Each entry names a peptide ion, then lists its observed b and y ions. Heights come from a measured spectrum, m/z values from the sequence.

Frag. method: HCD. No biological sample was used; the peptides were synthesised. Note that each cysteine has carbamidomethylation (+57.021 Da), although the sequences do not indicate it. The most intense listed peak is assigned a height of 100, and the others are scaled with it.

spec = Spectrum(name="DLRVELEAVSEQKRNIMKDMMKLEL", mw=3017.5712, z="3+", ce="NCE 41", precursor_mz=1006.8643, msms={132.102: (17.6, "y1"), 229.118: (66.8, "b2"), 385.219: (42.2, "b3"), 613.330: (45.9, "b5"), 726.414: (19.4, "b6"), 761.401: (16.4, "y12^2"), 827.450: (25.4, "b14^2"), 855.457: (48.5, "b7"), 884.471: (21.9, "b15^2"), 926.494: (50.2, "b8"), 1006.533: (100.0, "b17^2"), 1007.526: (46.0, "y8"), 1025.563: (23.4, "b9"), 1070.581: (52.0, "b18^2"), 1128.094: (73.6, "b19^2")})

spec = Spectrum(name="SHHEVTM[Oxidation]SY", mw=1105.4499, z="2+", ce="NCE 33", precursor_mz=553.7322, msms={182.081: (82.5, "y1"), 225.098: (74.5, "b2"), 269.113: (100.0, "y2"), 346.162: (19.6, "b6^2"), 362.157: (48.3, "b3"), 416.149: (10.7, "y3"), 419.679: (42.8, "b7^2"), 463.195: (31.7, "b8^2"), 491.200: (82.2, "b4"), 517.196: (7.5, "y4"), 590.268: (73.9, "b5"), 691.316: (52.1, "b6"), 838.351: (28.0, "b7"), 925.383: (13.4, "b8")})

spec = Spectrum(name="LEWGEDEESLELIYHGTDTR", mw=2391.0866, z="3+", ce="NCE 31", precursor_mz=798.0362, msms={175.119: (6.6, "y1"), 243.134: (45.1, "b2"), 276.167: (100.0, "y2"), 343.664: (4.5, "y6^2"), 391.194: (1.9, "y3"), 425.196: (4.8, "y7^2"), 429.213: (5.2, "b3"), 481.738: (2.4, "y8^2"), 486.235: (6.8, "b4"), 492.241: (4.3, "y4"), 538.280: (5.3, "y9^2"), 549.263: (38.1, "y5"), 602.801: (6.9, "y10^2"), 659.344: (6.5, "y11^2"), 686.322: (42.7, "y6"), 702.859: (17.2, "y12^2"), 767.381: (16.6, "y13^2"), 831.902: (17.9, "y14^2"), 849.385: (67.9, "y7"), 889.416: (19.0, "y15^2"), 953.937: (10.2, "y16^2"), 962.469: (27.7, "y8"), 982.448: (44.1, "y17^2"), 1140.009: (1.4, "y19^2"), 1188.505: (2.4, "b10"), 1204.596: (18.7, "y10"), 1317.680: (6.6, "y11"), 1404.712: (7.2, "y12")})

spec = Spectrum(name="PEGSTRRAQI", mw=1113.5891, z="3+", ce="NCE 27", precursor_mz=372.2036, msms={132.102: (1.4, "y1"), 227.103: (2.7, "b2"), 428.225: (2.2, "b8^2"), 444.754: (41.8, "y8^2"), 509.275: (100.0, "y9^2")})

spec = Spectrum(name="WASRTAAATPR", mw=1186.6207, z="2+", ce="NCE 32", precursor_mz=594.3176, msms={175.119: (53.3, "y1"), 258.124: (26.0, "b2"), 272.172: (33.2, "y2"), 373.219: (14.9, "y3"), 444.257: (12.0, "y4"), 465.759: (13.1, "y9^2"), 501.257: (23.8, "b4"), 515.294: (13.5, "y5"), 687.378: (49.6, "y7"), 744.379: (11.1, "b7"), 815.416: (39.7, "b8"), 916.464: (100.0, "b9"), 1013.516: (13.8, "b10")})

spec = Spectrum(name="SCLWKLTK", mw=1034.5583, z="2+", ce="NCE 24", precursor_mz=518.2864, msms={147.113: (26.6, "y1"), 248.070: (76.0, "b2"), 248.160: (17.5, "y2"), 361.154: (27.8, "b3"), 361.245: (16.5, "y3"), 394.710: (0.8, "b6^2"), 394.755: (5.4, "y6^2"), 445.234: (2.1, "b7^2"), 474.770: (29.2, "y7^2"), 489.340: (22.5, "y4"), 547.233: (11.2, "b4"), 675.328: (1.7, "b5"), 675.419: (61.6, "y5"), 788.412: (16.5, "b6"), 788.503: (100.0, "y6"), 889.460: (24.4, "b7"), 948.534: (1.5, "y7")})

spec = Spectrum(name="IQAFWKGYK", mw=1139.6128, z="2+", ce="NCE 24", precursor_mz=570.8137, msms={147.113: (4.3, "y1"), 242.150: (47.7, "b2"), 310.176: (1.3, "y2"), 313.187: (13.1, "b3"), 367.198: (6.0, "y3"), 450.242: (3.0, "y7^2"), 460.255: (2.4, "b4"), 495.293: (3.5, "y4"), 514.272: (30.0, "y8^2"), 646.335: (1.7, "b5"), 681.372: (10.9, "y5"), 774.430: (0.6, "b6"), 828.440: (21.1, "y6"), 831.451: (1.5, "b7"), 899.477: (100.0, "y7"), 994.515: (4.9, "b8"), 1027.536: (8.4, "y8")})

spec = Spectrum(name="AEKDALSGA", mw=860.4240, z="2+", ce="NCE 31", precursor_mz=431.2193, msms={147.076: (100.0, "y2"), 201.087: (16.3, "b2"), 234.108: (29.8, "y3"), 329.182: (7.5, "b3"), 444.209: (16.7, "b4"), 515.246: (22.3, "b5"), 628.330: (16.6, "b6"), 661.352: (28.4, "y7"), 715.362: (4.5, "b7"), 772.384: (6.5, "b8"), 790.394: (5.3, "y8")})